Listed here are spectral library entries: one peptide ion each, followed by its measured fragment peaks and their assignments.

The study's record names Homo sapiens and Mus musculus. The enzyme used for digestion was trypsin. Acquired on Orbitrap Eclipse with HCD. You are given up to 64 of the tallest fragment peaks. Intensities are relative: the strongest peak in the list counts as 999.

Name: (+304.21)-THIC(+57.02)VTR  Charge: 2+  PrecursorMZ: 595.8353
158.092 29 y1-NH3+
175.119 172 y1+
181.472 26
181.479 88
223.155 50
230.170 26
232.111 34
233.180 36
251.150 50
258.167 23
259.140 45 y2-NH3+
272.164 59
274.122 23
276.166 29 y2+
305.214 37 cleaved tag
329.207 22
363.217 36
363.718 59
375.235 35 y3+
382.185 23
395.225 42
406.262 70 b1+
408.721 50 b4++
409.223 78
411.182 31
451.320 24
467.274 22
468.275 27
495.269 24
496.271 41
515.326 29 a2+
535.265 52 y4+
543.321 132 b2+
550.832 24
574.323 24
628.410 26 a3+
648.348 29 y5+
649.352 48
656.405 46 b3+
727.374 23
755.369 28
769.383 29
785.409 26 y6+
786.410 71
817.437 28
887.458 36
902.539 21
916.506 22
939.518 42
959.491 59
962.501 38
969.482 21
970.494 32
986.502 59
1012.513 47
1013.503 185
1016.514 42
1018.519 43
1019.521 53
1029.525 63
1030.528 999
1036.546 246
1059.524 55
1061.530 35
ID confidence: 99%

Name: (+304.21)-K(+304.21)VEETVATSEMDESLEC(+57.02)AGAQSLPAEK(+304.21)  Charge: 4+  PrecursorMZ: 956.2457
141.102 49 internal PA-CO
169.097 49 internal PA
173.128 71 internal TV-CO
181.061 47
181.479 114
198.087 75
199.071 84 internal SE-H2O
201.123 48 internal TV
204.080 47 internal C(+57.02)A-CO
217.082 54 internal SE
230.170 61
232.075 54 internal C(+57.02)A
233.180 59
245.077 65 internal DE
247.074 38 internal MD
272.070 48
289.096 132 internal C(+57.02)AG
294.145 38
305.214 84 cleaved tag
311.171 43
312.155 44
314.098 77
374.730 60 y4++
376.117 39 internal EMD
388.288 46
445.139 39
451.320 254 y1+
483.317 59 b3++
547.839 130 b4++
580.363 186 y2+
589.357 67 b5-H2O++
598.363 321 b5++
633.899 76
638.891 72 b6-H2O++
647.897 412 b6++
651.400 158 y3+
683.415 530 b7++
724.934 128 b8-H2O++
733.939 265 b8++
737.517 69 b1+
747.450 49
748.452 999 y4+
759.444 71
768.450 148 b9-H2O++
777.455 80 b9++
827.979 45
832.971 222 b10-H2O++
836.585 41 b2+
841.976 339 b10++
861.537 87 y5+
907.497 79 b11++
948.568 79 y6+
965.009 198 b12++
965.628 43 b3+
1029.531 114 b13++
1064.042 130 b14-H2O++
1064.543 195 b14-NH3++
1073.046 50 b14++
1073.548 74 b14++ 13C
1094.670 58 b4+
1195.718 65 b5+
1205.688 43
1294.786 72 b6+
1365.822 68 b7+
ID confidence: 99%

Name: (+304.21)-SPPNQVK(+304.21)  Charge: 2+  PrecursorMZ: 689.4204
136.076 44
175.119 128
179.170 50
181.474 657
181.481 212
212.103 73 internal PN
230.170 168
232.177 39
233.180 173
243.109 39 internal NQ
305.214 248 cleaved tag
309.155 95 internal PPN
326.183 43
340.161 115 internal PNQ
362.236 57
364.252 192 a1+
374.236 68
388.288 36
392.246 644 b1+
392.266 35
409.219 56
418.298 50
427.299 93
433.273 36
437.215 235 internal PPNQ
445.275 104 y5++
451.320 602 y1+
451.343 38
456.257 40
493.801 431 y6++
508.288 128
517.367 38
536.283 217 internal PPNQV
550.388 265 y2+
554.294 58
631.410 65
636.309 46
661.421 52 y3-NH3+
678.447 98 y3+
680.905 36 precursor-NH3++
682.388 59 b4-H2O+
700.395 54 b4+
728.406 34
750.446 62
754.422 42
792.490 121 y4+
808.433 47
811.443 48
825.459 229
828.457 150 b5+
832.476 58
889.542 256 y5+
927.522 77 b6+
945.555 32
969.566 62 y6-NH3+
986.595 999 y6+
1073.625 58
1198.689 33
1199.568 37
1216.586 157
1216.697 186
1220.597 48
1220.708 34
1221.713 42
ID confidence: 99%

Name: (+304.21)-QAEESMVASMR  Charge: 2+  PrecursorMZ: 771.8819
143.082 41
158.092 108 y1-NH3+
175.119 452 y1+
181.476 231
191.085 71 internal SM-CO
201.087 53 internal AE
219.080 86 internal SM
230.170 84
233.180 76
272.137 50
289.133 110 y2-NH3+
305.215 115 cleaved tag
306.160 92 y2+
318.149 41 internal SMV
330.112 41
330.130 48 internal AEE
376.165 82 y3-NH3+
381.702 40
393.192 113 y3+
399.152 41
405.279 99 a1+
416.212 59
417.162 50 internal AEES
425.218 57
433.273 250 b1+
447.202 66 y4-NH3+
464.229 138 y4+
504.311 135 b2+
530.192 52
563.296 166 y5+
605.359 41 a3+
633.353 141 b3+
647.271 39
694.338 75 y6+
762.396 154 b4+
763.361 49
781.370 470 y7+
831.417 151 b5-H2O+
849.427 374 b5+
892.401 62 y8-H2O+
910.412 300 y8+
952.472 61 a6+
962.457 90 b6-H2O+
980.468 229 b6+
1039.454 113 y9+
1079.536 82 b7+
1110.491 300 y10+
1150.572 54 b8+
1221.524 46
1238.550 74
1292.562 46
1295.572 47
1310.584 93
1313.593 91
1352.606 40
1363.611 55
1364.598 313
1367.608 110
1370.617 130
1381.622 915
1382.620 999
1385.631 407
1387.639 519
1410.617 60
ID confidence: 99%

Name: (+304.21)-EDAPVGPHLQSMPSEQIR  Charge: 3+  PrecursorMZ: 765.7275
158.092 54 y1-NH3+
166.061 77
169.133 73 internal PV-CO
175.118 228 y1+
181.473 282
181.480 340
197.128 44 internal PV
207.124 243 internal PH-CO
223.155 44 internal HL-CO
230.170 43
235.118 237 internal PH
251.150 85 internal HL
254.150 83 internal PVG
264.145 85
274.129 130
288.202 49 y2+
292.140 160 internal GPH
305.214 55 cleaved tag
331.161 44
359.190 180
408.725 45
416.261 173 y3+
434.257 81 b1+
437.235 70
442.193 229 internal PSEQ
460.266 44
488.261 51 internal PVGPH
533.283 54
540.293 420
549.284 645 b2+
554.291 331 b8++
555.276 82 internal PSEQI
592.325 58 a3+
596.835 90
602.311 52 b3-H2O+
610.834 55 b9++
620.321 999 b3+
632.336 60 y5+
663.837 50
674.862 81 b10++
709.372 57 b11-H2O++
712.363 192 y6-NH3+
717.373 124 b4+
729.389 580 y6+
740.371 66 y13++
788.446 139 a5+
816.442 328 b5+
838.431 65 y15++
838.934 97 y15++ 13C
860.428 244 y7+
873.463 695 b6+
947.461 604 y8+
1057.509 110 y9-H2O+
1058.496 277 y9-NH3+
1075.519 667 y9+
1170.592 49 y10-H2O+
1188.603 613 y10+
1325.662 168 y11+
1422.714 143 y12+
1479.738 175 y13+
1578.801 63 y14+
1579.803 70 y14+ 13C
1675.861 63 y15+
1676.861 127
ID confidence: 99%

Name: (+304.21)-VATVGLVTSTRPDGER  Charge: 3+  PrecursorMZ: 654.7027
144.079 74
158.092 63 y1-NH3+
175.119 505 y1+
179.086 442
181.479 98
215.152 78
230.170 55
233.181 68
305.215 122 cleaved tag
326.146 83
361.183 999 y3+
376.288 152 a1+
404.283 355 b1+
451.320 146
475.320 142 b2+
541.345 51
556.237 59 y5-NH3+
558.358 105 b3-H2O+
562.285 56
573.263 283 y5+
576.368 250 b3+
635.369 105
658.316 49
667.395 55
675.436 74 b4+
697.436 92
732.458 457 b5+
744.896 58
779.912 103 y15++
780.414 135 y15++ 13C
801.463 94 b13++
801.964 121 b13++ 13C
813.386 63 y7-NH3+
829.948 56
845.541 145 b6+
879.470 54
892.476 119
892.973 145
894.483 66
900.417 96 y8-NH3+
900.982 190
901.483 484
927.489 83
958.459 108
1001.465 226 y9-NH3+
1020.461 54
1021.462 71
1022.465 108
1057.527 75
1100.534 122 y10-NH3+
1131.565 59
1198.641 63
1213.622 54 y11-NH3+
1227.631 85
1269.654 57 y12-H2O+
1270.641 191 y12-NH3+
1287.662 63 y12+
1369.711 60 y13-NH3+
1440.781 89
1441.782 194
1446.797 58
1470.764 77 y14-NH3+
1498.782 72
1541.793 91 y15-NH3+
ID confidence: 99%